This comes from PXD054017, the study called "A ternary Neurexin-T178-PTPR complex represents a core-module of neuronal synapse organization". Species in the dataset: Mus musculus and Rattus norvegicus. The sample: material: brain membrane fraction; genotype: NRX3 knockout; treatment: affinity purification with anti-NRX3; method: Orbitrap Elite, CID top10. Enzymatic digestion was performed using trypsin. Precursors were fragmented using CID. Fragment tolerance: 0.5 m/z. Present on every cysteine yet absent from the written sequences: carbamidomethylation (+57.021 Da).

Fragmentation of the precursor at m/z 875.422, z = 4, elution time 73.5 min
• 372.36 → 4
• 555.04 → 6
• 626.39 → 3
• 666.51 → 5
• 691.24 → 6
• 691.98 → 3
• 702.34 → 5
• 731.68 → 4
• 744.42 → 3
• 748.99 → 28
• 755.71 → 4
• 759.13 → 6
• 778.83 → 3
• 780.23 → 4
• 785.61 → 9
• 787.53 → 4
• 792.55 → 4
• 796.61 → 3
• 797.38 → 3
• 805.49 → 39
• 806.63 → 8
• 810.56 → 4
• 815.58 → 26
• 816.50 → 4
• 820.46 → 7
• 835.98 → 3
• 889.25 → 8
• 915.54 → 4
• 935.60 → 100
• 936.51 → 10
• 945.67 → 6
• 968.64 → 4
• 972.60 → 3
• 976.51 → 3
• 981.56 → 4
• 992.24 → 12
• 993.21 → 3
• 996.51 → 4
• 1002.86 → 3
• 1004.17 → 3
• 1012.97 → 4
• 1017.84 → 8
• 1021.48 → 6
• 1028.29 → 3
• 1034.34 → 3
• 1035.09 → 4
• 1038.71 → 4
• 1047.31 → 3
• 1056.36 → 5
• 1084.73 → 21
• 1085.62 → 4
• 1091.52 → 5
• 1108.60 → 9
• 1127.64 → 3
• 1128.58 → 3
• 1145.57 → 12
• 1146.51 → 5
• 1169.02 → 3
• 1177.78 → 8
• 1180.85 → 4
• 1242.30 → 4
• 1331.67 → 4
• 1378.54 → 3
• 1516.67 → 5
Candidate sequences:
1. LLTALNECTEWGQIFILDCLSNYNPKDDR	confident, 99%
Formula: C153H236N40O50S2
Explained intensity: 63%
Backbone bonds with an ion: 13 of 28
Neutral mass: 3497.659 Da
Fragment matches: b6 at 626.39 | y6 at 744.42 | y12++ at 748.99 | y19+++ at 785.61 | y13++ at 805.49 | b14++ at 815.58 | b15++ at 889.25 | b8 at 915.54 | y15++ at 935.60 | b16++ at 945.67 | y16++ at 992.24 | y8 at 1021.48 | y18++ at 1084.73 | y9 at 1108.60 | b10-H2O at 1127.64 | b10 at 1145.57 | b10 isotope at 1146.51 | y19++ at 1177.78 | y20++ at 1242.30 | b11 at 1331.67 | b13 at 1516.67